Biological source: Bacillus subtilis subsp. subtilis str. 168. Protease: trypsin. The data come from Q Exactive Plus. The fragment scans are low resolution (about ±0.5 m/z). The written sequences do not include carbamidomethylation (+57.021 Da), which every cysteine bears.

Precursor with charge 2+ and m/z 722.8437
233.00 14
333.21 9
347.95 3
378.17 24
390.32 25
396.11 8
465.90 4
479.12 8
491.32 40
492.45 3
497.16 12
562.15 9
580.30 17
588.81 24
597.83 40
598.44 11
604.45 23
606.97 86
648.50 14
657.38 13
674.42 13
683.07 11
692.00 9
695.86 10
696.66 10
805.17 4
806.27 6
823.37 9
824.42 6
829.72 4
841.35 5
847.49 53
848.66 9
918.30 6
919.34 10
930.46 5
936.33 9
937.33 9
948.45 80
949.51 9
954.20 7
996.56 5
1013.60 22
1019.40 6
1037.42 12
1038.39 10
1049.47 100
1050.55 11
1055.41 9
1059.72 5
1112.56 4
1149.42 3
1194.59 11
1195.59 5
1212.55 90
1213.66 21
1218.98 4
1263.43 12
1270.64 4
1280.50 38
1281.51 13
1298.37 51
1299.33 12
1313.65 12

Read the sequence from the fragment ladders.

A neutral mass of 1443.673 Da follows from the precursor at m/z 722.8437 with charge 2+.

y ions: C-terminus first, starting mass water plus a proton (19.018):
y2 333.21: +314.19 = tentatively K/Q + W, order unknown
y3 390.32: +57.11 = G
y4 491.32: +101.00 = T
y5 604.45: +113.13 = L/I
y7 847.49: +243.04 = tentatively D + K/Q, or E + N, or G + W, or R + S, order unknown
y8 948.45: +100.96 = T
y9 1049.47: +101.02 = T
y10 1212.55: +163.08 = Y
y11 1313.65: +101.10 = T
Step from the final y ion to the whole peptide (MH+): 131.03 = M

From the N-terminus, the b series, with one proton (1.007) as its origin:
b2 233.00: +231.99 = tentatively M + T, order unknown
b3 396.11: +163.11 = Y
b4 497.16: +101.05 = T
b 841.35: +344.19 = an unread stretch
b 954.20: +112.85 = L/I
b 1055.41: +101.21 = T
b 1112.56: +57.15 = G
b 1298.37: +185.81 = W
What remains between the final b ion and the whole peptide (MH+, less water)? 128.30 = K/Q

Partial sequence: MTYTT(243.04 Da)LTGW(K/Q). Each L may be isoleucine.

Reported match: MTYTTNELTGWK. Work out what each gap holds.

243.04 Da is NE, whose residues add up to 243.086.
Its calculated mass is 1443.670 Da, and the precursor gives 1443.673.

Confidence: very high
Peak assignments:
| m/z | ion |
|---|---|
| 333.21 | y2 |
| 390.32 | y3 |
| 491.32 | y4 |
| 604.45 | y5 |
| 847.49 | y7 |
| 948.45 | y8 |
| 1049.47 | y9 |
| 1212.55 | y10 |
| 606.97 | y10^2 |
| 1313.65 | y11 |
| 657.38 | y11^2 |
| 233.00 | b2 |
| 396.11 | b3 |
| 497.16 | b4 |
| 841.35 | b7 |
| 954.20 | b8 |
| 1055.41 | b9 |
| 1112.56 | b10 |
| 1298.37 | b11 |
| 930.46 | y8-H2O |
| 465.90 | y8-H2O^2 |
| 1194.59 | y10-H2O |
| 648.50 | y11-H2O^2 |
| 378.17 | b3-H2O |
| 479.12 | b4-H2O |
| 580.30 | b5-H2O |
| 823.37 | b7-H2O |
| 936.33 | b8-H2O |
| 1037.42 | b9-H2O |
| 1280.50 | b11-H2O |
| 1270.64 | a11 |
| 597.83 | y10-H2O^2 or b5 |
| 492.45 | y4 isotope |
| 848.66 | y7 isotope |
| 949.51 | y8 isotope |
| 1050.55 | y9 isotope |
| 1213.66 | y10 isotope |
| 1299.33 | b11 isotope |